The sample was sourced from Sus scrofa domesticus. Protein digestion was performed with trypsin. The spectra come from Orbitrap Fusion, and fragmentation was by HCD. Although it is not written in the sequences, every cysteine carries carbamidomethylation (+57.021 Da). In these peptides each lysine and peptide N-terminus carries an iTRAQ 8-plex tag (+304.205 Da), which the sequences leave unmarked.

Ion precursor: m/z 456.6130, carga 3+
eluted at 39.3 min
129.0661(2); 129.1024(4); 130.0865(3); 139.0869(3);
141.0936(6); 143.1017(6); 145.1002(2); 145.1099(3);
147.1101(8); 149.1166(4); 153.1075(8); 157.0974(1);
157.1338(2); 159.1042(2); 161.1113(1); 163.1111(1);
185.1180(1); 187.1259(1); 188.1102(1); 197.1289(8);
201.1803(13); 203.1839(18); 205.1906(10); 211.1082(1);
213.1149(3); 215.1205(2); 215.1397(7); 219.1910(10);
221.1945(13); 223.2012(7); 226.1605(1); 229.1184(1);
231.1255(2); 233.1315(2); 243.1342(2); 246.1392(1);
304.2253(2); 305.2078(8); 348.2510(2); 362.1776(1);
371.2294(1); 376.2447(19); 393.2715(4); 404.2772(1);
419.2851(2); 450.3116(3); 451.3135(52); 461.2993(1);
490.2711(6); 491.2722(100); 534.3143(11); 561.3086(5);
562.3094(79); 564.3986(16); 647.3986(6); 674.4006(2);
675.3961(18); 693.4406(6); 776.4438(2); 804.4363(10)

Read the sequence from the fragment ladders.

Precursor (3+) at m/z 456.6130: neutral mass 1366.817 Da.

y series (read from the C-terminus; start 19.018, water plus a proton):
y1 451.3135: +432.2957 = K(+304.21)
y2 564.3986: +113.0851 = L/I
y3 693.4406: +129.0420 = E
From the last y ion up to MH+: 674.38 = a stretch that the mass alone does not identify

b series | from N-terminus | start H+ (1.007):
b1 376.2447: +375.2374 = A with the terminal +304.21
b2 491.2722: +115.0275 = D
b3 562.3094: +71.0372 = A
b4 675.3961: +113.0867 = L/I
b5 804.4363: +129.0402 = E
Mass difference, last b ion to MH+ minus H2O: 545.38 = tentatively K(+304.21) + L/I, order unknown

ADAIEIK, calculated mass 1366.828 Da, is the peptide that was matched. Caveat: nothing in these steps tells L from I.

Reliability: 0.98
Ion assignments:
451.31: y1
226.16: y1 2+
564.40: y2
693.44: y3
376.24: b1
491.27: b2
562.31: b3
675.40: b4
804.44: b5
348.25: a1
534.31: a3
647.40: a4
776.44: a5
243.13: int IE
305.21: intact tag